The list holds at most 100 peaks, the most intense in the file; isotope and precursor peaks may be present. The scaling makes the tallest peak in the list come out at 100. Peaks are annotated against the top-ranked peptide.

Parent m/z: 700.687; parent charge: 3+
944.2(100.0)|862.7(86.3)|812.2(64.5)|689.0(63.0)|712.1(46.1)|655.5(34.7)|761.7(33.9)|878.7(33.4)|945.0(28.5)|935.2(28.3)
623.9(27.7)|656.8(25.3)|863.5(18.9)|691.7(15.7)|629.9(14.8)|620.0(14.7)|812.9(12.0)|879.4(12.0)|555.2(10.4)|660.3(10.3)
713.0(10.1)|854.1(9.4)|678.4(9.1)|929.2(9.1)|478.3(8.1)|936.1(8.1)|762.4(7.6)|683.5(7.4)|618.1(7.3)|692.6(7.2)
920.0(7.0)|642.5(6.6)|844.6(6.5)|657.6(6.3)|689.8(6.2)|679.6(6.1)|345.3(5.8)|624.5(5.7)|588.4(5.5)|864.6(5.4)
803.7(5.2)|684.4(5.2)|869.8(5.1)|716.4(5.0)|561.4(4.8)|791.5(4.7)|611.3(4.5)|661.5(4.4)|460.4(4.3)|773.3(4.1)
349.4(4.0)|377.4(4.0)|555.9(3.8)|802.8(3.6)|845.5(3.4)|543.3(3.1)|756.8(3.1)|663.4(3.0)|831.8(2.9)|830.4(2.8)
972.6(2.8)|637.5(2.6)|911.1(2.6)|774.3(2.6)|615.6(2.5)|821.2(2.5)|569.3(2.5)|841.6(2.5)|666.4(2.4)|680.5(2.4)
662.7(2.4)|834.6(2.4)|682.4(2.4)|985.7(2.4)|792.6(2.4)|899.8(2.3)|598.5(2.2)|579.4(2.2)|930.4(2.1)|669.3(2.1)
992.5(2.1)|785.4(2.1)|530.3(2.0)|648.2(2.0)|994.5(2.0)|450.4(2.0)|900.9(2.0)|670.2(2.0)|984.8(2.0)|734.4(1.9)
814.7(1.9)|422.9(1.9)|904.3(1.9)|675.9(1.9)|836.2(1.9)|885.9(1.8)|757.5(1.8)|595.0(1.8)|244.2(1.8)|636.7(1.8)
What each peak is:
345.3 → y3+
377.4 → b4+
478.3 → b5+
555.2 → y9++
579.4 → b6+
588.4 → y5+
620.0 → y10++ or b12-H2O++
629.9 → y16+++
655.5 → y11++
660.3 → b7-H2O+
678.4 → b7+
712.1 → y12++
716.4 → y6+
761.7 → y13++
791.5 → b8+
792.6 → b8+ isotope
812.2 → y14++
862.7 → y15++
878.7 → b16++
929.2 → b17++
935.2 → y16-H2O++
944.2 → y16++
972.6 → y8+
Putative peptide: GGVYTTVIAEHQQQGWTPK
Match probability: 99%
Close rivals: none
PTMs: none
Intensity explained: 54%
Bond coverage: 12 of 18
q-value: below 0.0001
Observed mass: 2099.039 Da

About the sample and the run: The study's record names Bathymodiolus thermophilus and Bathymodiolus azoricus. Conditions of this sample: material: gill tissue. Digestion was done with trypsin. Fragment m/z values are accurate only to about 0.5.